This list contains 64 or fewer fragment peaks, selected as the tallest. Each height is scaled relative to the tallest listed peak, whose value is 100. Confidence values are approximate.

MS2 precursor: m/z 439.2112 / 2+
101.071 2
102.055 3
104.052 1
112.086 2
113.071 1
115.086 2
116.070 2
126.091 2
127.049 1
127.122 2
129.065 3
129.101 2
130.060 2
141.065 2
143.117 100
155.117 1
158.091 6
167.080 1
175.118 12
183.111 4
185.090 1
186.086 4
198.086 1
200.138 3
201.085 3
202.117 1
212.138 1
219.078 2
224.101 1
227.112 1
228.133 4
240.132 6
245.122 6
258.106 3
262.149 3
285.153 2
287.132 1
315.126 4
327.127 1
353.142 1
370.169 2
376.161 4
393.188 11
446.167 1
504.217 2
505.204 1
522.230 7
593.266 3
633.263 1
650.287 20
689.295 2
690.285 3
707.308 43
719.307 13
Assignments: 175.118 -> y1, 262.149 -> y2, 393.188 -> y3, 522.230 -> y4, 593.266 -> y5, 650.287 -> y6, 707.308 -> y7, 228.133 -> b2, 285.153 -> b3, 158.091 -> y1-NH3, 245.122 -> y2-NH3, 376.161 -> y3-NH3, 504.217 -> y4-H2O, 505.204 -> y4-NH3, 633.263 -> y6-NH3, 689.295 -> y7-H2O, 690.285 -> y7-NH3, 143.117 -> a1, 200.138 -> a2, 101.071 -> int(GA-CO), 129.065 -> int(GA), 186.086 -> int(GGA), 201.085 -> int(AE), 219.078 -> int(MS), 258.106 -> int(GAE), 315.126 -> int(GGAE), 102.055 -> imm E, 104.052 -> imm M, 112.086 -> imm R-NH3
Likeliest peptide: [Carbamidomethyl]-LGGAEMSR
Assignment confidence: highly likely, 85%
Chemical formula: C34H60N12O13S
Monoisotopic mass: 876.4124 Da
Precursor error: -5.1 ppm
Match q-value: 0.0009
From protein: Small ribosomal subunit protein uS3 (rpsC, Q9L0D4)
Protein positions: 156-163
Species: Streptomyces coelicolor
Observed mass: 876.408 Da

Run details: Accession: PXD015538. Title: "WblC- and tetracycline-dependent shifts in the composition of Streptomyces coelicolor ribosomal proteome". Source species: Streptomyces coelicolor A3(2). YEME cultures treated with 0.25 µg/ml tetracycline for 2 h; 70S ribosomes purified by sucrose gradient, urea denatured, reduced, alkylated, trypsin digested, C18 cleaned; nanoLC C18 100 min gradient, Q Exactive HCD, label-free quantification in MaxQuant. Proteins were proteolysed with trypsin. Instrument used: Q Exactive. Fragmentation used: HCD.